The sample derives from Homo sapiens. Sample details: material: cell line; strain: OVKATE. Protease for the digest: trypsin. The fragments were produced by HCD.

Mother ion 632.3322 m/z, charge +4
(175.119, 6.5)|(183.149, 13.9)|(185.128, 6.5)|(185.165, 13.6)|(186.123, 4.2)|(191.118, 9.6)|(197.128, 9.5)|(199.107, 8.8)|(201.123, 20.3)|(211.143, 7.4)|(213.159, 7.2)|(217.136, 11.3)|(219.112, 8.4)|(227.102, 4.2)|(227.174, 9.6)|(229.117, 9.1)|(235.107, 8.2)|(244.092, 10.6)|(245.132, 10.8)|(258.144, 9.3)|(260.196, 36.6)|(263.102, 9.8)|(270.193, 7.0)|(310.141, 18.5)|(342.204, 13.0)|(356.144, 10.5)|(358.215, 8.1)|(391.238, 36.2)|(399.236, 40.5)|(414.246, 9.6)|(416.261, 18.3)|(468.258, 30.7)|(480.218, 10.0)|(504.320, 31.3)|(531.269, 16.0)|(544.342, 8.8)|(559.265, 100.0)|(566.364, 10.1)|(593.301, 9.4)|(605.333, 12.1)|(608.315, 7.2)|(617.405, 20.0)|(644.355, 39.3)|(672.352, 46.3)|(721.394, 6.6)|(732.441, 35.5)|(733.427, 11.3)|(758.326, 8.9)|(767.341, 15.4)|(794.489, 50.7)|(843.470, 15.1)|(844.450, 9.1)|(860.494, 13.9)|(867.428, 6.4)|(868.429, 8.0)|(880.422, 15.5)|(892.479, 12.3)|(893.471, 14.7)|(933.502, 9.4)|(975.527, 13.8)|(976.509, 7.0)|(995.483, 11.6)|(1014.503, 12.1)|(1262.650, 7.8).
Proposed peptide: RIEC(cam)LPTSGHLSSLDQDLLMLK
Conf.: very high
Elemental formula: C108H184N30O35S2; Theoretical neutral mass: 2525.2982 Da; Cleavages seen: 13 of 21; Protein: Oxysterol-binding protein-related protein 11 (OSBPL11, Q9BXB4); Protein positions: 237-258; Protein's organism: Homo sapiens; Residues the ladder does not order: R1-I2, P6-G9, H10-L11, S12-L14, L21-K22
Interpreted peaks: 183.149 int(LP-CO), 191.118 b3-H2O++, 199.107 int(PT), 201.123 int(LS), 211.143 int(LP), 217.136 int(LM-CO), 227.174 int(LL), 229.117 int(LD), 244.092 int(DQ), 245.132 int(LM), 260.196 y2, 270.193 b2, 342.204 int(DLL), 358.215 int(LLM), 391.238 y3, 399.236 b3, 480.218 int(PTSGH), 504.320 y4, 531.269 a4, 559.265 b4, 593.301 int(PTSGHL), 617.405 y5, 644.355 a5, 672.352 b5, 732.441 y6, 843.470 y7-NH3, 860.494 y7, 975.527 y8, 1014.503 b9, 1262.650 y11